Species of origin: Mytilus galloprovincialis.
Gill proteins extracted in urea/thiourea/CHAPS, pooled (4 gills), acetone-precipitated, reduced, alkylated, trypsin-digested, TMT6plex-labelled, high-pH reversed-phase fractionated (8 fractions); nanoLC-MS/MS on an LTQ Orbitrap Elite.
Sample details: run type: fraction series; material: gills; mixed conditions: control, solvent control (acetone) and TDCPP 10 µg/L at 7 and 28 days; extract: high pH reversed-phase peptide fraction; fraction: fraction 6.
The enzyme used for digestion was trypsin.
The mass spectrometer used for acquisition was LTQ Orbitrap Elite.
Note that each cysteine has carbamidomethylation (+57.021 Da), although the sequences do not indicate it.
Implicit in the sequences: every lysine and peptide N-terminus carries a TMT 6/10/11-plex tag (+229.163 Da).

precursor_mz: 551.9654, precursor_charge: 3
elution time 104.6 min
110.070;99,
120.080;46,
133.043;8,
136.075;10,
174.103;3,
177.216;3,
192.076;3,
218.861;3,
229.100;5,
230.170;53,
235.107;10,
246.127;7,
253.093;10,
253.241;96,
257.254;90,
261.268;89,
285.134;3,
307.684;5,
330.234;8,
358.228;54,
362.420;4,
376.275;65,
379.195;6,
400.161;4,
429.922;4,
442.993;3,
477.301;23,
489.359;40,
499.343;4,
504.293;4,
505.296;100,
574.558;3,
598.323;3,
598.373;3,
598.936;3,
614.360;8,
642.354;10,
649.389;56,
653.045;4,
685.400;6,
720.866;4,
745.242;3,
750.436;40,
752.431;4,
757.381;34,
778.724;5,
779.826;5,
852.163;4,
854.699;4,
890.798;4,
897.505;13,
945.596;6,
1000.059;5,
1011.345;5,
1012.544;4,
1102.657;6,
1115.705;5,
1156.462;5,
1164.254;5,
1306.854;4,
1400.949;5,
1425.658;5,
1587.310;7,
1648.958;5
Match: QFHDFTCIK (confidence 99%)
Chemical formula: C70[13C]8H118N16[15N]2O19S
Bonds covered: 8 of 8
Taxon: Mytilus galloprovincialis
Order not fixed by the main ion series: none
Peak assignments: y(1) = 376.28 | y(2) = 489.36 | y(3) = 649.39 | y(4) = 750.44 | y(5) = 897.51 | b(1) = 358.23 | b(2) = 505.30 | b(3) = 642.35 | b(4) = 757.38 | b(4)++ = 379.20 | a(1) = 330.23 | a(2) = 477.30 | a(3) = 614.36 | int(HD) = 253.09 | int(FH) = 285.13 | int(FHD) = 400.16 | immonium H = 110.07 | immonium F = 120.08 | immonium C(cam) = 133.04 | whole tag = 230.17